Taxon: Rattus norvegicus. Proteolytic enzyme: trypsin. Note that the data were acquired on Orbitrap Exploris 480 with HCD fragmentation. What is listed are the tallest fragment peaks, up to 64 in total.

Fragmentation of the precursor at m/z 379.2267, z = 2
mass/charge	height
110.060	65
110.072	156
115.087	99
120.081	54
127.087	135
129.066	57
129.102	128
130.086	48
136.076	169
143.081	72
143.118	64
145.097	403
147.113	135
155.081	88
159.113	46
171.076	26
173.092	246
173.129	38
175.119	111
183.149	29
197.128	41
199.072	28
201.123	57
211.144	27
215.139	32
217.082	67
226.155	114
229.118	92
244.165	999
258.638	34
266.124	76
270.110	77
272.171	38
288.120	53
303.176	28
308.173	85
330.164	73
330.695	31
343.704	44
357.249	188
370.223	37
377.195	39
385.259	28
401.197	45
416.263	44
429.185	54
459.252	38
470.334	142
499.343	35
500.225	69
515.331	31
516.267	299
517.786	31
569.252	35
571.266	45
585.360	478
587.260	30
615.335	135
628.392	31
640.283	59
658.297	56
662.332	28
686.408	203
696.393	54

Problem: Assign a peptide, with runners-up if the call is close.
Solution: ATDILPK (prob. 99%)

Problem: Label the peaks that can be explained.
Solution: {"129.10": "y1-H2O", "130.09": "y1-NH3", "145.10": "a2", "147.11": "y1", "155.08": "b2-H2O", "173.09": "b2", "183.15": "int. LP-CO", "199.07": "int. TD-H2O", "201.12": "int. DI-CO", "211.14": "int. LP", "217.08": "int. TD", "226.16": "y2-H2O", "229.12": "int. DI", "244.17": "y2", "270.11": "b3-H2O", "288.12": "b3", "330.16": "int. TDI", "343.70": "y6++", "357.25": "y3", "370.22": "precursor-H2O++", "470.33": "y4", "585.36": "y5", "686.41": "y6"}

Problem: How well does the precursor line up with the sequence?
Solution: The error is +0.9 ppm, given a calculated m/z of 379.2264.

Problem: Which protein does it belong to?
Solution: Heat shock protein 75 kDa, mitochondrial (Trap1, Q5XHZ0), residues 378 to 384.